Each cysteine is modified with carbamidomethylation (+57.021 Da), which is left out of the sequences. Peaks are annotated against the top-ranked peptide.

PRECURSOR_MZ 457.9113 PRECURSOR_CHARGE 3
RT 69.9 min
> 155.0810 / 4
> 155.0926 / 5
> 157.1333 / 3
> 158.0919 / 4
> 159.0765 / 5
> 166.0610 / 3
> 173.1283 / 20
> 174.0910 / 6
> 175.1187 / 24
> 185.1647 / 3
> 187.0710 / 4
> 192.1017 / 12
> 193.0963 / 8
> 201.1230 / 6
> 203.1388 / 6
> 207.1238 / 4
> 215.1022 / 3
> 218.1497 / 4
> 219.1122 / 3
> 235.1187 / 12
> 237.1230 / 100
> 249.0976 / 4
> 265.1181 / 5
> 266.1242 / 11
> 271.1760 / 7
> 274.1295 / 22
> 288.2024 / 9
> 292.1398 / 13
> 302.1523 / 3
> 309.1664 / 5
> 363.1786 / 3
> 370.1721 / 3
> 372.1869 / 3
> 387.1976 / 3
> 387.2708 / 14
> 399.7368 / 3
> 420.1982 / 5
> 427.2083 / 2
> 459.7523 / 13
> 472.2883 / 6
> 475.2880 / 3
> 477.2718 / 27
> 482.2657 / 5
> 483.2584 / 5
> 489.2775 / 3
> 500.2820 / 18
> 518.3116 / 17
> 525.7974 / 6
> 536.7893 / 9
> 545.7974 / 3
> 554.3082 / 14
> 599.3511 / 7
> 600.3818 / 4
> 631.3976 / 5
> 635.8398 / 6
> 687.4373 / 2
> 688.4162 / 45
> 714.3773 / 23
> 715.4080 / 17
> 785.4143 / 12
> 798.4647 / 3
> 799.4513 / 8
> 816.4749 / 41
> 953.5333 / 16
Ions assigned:
155.0810 → internal GP
158.0919 → y1-NH3+
175.1187 → y1+
207.1238 → internal PH-CO
235.1187 → internal PH
237.1230 → a2+
265.1181 → b2+
266.1242 → internal HQ
271.1760 → y2-NH3+
288.2024 → y2+
292.1398 → internal GPH
302.1523 → internal GLM
363.1786 → internal PHQ
387.2708 → y3+
420.1982 → internal GPHQ
477.2718 → y8++
518.3116 → y4+
525.7974 → y9++
545.7974 → y10-NH3++
554.3082 → y10++
631.3976 → y5+
635.8398 → y11++
688.4162 → y6+
799.4513 → y7-NH3+
816.4749 → y7+
953.5333 → y8+
Candidate peptides:
1) TYGPHQGLMVIR (0.99)
Molecular formula: C61H98N18O16S; Monoisotopic mass: 1370.7129 Da; Protein: Aminotransferase, class V (SPO1916, Q5LS54); Protein positions: 223-234; Organism: Ruegeria pomeroyi; Residues whose order the peaks leave open: none
Probable co-eluting peptide: KGSNIVDAI, 2+, precursor 458.76. Ions: y2+ 203.1388, b4+ 387.1976, b5+ 500.2820, b6+ 599.3511, b7+ 714.3773, b8+ 785.4143

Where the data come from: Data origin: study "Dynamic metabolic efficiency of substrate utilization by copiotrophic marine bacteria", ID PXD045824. The study's record names Alteromonas macleodii and Ruegeria pomeroyi DSS-3. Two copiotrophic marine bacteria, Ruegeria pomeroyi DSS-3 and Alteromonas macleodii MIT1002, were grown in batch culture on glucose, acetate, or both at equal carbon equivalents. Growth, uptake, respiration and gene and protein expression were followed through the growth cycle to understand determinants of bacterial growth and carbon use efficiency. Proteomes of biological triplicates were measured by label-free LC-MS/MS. Sample conditions: strain: DSS-3; material: cells; medium: acetate. The proteins had been digested by trypsin. Data were collected on Orbitrap Fusion.